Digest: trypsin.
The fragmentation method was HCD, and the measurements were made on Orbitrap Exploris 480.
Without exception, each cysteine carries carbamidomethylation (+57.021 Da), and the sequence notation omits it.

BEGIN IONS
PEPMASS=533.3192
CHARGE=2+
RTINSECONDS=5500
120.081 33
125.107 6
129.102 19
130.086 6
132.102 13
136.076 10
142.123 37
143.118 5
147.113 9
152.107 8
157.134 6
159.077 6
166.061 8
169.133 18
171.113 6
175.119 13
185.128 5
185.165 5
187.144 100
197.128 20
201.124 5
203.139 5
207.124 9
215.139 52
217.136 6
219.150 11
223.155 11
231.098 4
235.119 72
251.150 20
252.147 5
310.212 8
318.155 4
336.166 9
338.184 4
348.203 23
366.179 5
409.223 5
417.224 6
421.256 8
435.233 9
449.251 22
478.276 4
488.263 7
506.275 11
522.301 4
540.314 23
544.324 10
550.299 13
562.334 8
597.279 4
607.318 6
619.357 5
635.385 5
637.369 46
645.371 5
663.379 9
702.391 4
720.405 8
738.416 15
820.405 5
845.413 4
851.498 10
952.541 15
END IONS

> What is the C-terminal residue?
The residue is leucine or isoleucine (L/I).

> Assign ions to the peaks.
132.102 -> y1; 203.139 -> y2; 540.314 -> y5; 637.369 -> y6; 738.416 -> y7; 851.498 -> y8; 952.541 -> y9; 215.139 -> b2; 663.379 -> b6; 185.128 -> y2-H2O; 522.301 -> y5-H2O; 619.357 -> y6-H2O; 720.405 -> y7-H2O; 197.128 -> b2-H2O; 310.212 -> b3-H2O; 645.371 -> b6-H2O; 187.144 -> a2; 635.385 -> a6; 318.155 -> internal TPH-H2O; 336.166 -> internal TPH; 338.184 -> internal HIS; 348.203 -> internal PHI; 435.233 -> internal PHIS; 449.251 -> internal ITPH; 506.275 -> internal PHISA

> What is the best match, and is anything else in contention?
ITITPHISAL
Reliability: near certain

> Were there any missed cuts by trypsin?
No missed sites.

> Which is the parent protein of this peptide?
2-ketoacid reductase (ycdW, Q1LS72), residues 271 to 280.

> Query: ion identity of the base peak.
The identity of the m/z 187.144 peak is a2: the first 2 residues (IT), charge 1+, minus CO.